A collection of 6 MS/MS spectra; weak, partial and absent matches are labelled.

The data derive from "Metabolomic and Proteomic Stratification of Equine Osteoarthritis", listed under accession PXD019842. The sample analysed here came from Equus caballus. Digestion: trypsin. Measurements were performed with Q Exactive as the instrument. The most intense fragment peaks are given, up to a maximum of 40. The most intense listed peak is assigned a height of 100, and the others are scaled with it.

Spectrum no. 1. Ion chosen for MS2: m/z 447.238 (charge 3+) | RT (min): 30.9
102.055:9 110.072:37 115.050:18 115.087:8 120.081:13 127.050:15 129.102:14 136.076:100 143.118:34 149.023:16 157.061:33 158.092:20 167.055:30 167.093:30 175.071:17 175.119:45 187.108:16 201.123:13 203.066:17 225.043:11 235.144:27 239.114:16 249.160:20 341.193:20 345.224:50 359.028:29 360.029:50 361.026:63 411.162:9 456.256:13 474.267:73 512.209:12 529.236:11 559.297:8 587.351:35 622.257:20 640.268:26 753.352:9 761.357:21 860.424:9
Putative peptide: GDTHTQILEGLR 99%
Backbone bonds with an ion: 7 of 11
Precursor neutral mass: 1338.692 Da
Fragment annotation:
474.267 y_4
345.224 y_3
175.119 y_1
110.072 immonium H
587.351 y_5
640.268 b_6
158.092 y_1-NH3
622.257 b_6-H2O
456.256 y_4-H2O
512.209 b_5
102.055 immonium E
411.162 b_4
753.352 b_7

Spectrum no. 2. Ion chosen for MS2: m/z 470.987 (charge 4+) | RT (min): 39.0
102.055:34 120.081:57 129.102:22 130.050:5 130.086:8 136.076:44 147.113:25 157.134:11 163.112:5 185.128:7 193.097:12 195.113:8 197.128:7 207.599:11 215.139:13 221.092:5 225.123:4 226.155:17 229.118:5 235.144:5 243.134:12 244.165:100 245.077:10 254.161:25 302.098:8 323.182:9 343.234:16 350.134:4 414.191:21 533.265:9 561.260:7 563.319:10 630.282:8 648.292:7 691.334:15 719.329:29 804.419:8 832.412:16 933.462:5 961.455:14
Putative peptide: RPC[+57.0215]FSALELDEGYVPK 98%
Backbone bonds with an ion: 11 of 15
Precursor neutral mass: 1879.919 Da
Fragment annotation:
244.165 y_2
120.081 immonium F
136.076 immonium Y
102.055 immonium E
719.329 b_6
254.161 b_2
147.113 y_1
129.102 y_1-H2O
414.191 b_3
226.155 y_2-H2O
343.234 y_3
832.412 b_7
691.334 a_6
961.455 b_8
215.139 internal LE-CO
243.134 internal LE
193.097 internal GY-CO
157.134 internal AL-CO
207.599 b_3++
563.319 y_5
245.077 internal DE
533.265 a_4
804.419 a_7
302.098 internal DEG
130.086 y_1-NH3
630.282 b_5-H2O
185.128 internal AL
648.292 b_5
197.128 internal VP
561.260 b_4
221.092 internal GY
229.118 internal LD
933.462 a_8
225.123 internal LE-H2O
350.134 internal EGY

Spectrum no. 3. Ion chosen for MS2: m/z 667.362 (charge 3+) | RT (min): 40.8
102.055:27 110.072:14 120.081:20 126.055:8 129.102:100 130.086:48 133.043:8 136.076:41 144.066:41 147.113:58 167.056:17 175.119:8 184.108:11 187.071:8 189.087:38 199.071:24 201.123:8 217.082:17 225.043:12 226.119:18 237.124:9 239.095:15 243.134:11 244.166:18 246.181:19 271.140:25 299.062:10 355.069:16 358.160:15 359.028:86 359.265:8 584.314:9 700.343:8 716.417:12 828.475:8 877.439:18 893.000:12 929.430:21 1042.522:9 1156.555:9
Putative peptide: DTEGLRQELNKDLELVK 99%
Backbone bonds with an ion: 9 of 16
Precursor neutral mass: 1999.064 Da
Fragment annotation:
129.102 y_1-H2O
147.113 y_1
130.086 y_1-NH3
189.087 a_2
102.055 immonium E
199.071 b_2-H2O
929.430 b_8
246.181 y_2
217.082 b_2
358.160 internal DLE
716.417 y_6
1156.555 b_10
1042.522 b_9
700.343 b_12++
359.265 y_3

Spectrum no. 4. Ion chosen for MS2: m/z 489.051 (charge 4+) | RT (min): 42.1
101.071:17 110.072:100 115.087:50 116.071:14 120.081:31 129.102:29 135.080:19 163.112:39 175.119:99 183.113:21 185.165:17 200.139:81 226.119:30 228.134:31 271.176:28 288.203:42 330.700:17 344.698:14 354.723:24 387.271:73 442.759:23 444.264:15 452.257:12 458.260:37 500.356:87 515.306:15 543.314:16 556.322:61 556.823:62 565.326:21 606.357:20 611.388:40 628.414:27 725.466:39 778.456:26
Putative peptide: NLSPRPIHLTVPQLVLR 99%
Backbone bonds with an ion: 10 of 16
Precursor neutral mass: 1952.175 Da
Fragment annotation:
110.072 immonium H
175.119 y_1
500.356 y_4
200.139 a_2
387.271 y_3
556.823 b_10-H2O++ isotope
556.322 b_10-H2O++
288.203 y_2
611.388 y_5-NH3
725.466 y_6
458.260 b_8++
228.134 b_2
226.119 internal PQ
271.176 y_2-NH3
628.414 y_5
778.456 b_7
354.723 y_6-NH3++
565.326 b_10++
101.071 immonium Q

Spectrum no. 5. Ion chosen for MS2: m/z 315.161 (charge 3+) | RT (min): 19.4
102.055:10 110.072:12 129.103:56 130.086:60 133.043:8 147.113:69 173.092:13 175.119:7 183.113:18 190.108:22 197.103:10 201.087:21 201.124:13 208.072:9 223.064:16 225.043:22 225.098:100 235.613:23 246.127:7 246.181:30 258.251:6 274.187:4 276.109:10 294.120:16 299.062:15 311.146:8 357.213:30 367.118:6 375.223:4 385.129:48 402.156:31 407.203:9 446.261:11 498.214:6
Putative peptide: SHC[+57.0215]IAEVK 99%
Backbone bonds with an ion: 6 of 7
Precursor neutral mass: 942.461 Da
Fragment annotation:
225.098 b_2
147.113 y_1
130.086 y_1-NH3
129.103 y_1-H2O
385.129 b_3
357.213 y_3-H2O
246.181 y_2
201.087 internal AE
173.092 internal AE-CO
110.072 immonium H
446.261 y_4
197.103 a_2
102.055 immonium E
133.043 immonium C(cam)
367.118 b_3-H2O
498.214 b_4
375.223 y_3

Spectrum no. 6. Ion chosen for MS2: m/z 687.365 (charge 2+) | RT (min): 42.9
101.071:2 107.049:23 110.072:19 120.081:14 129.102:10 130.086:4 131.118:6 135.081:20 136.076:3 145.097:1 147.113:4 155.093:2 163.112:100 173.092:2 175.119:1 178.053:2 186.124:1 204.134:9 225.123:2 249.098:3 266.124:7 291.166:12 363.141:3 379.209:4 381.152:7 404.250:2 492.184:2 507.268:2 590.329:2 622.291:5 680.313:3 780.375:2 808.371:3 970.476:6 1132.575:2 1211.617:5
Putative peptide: not identified
Precursor neutral mass: 1372.715 Da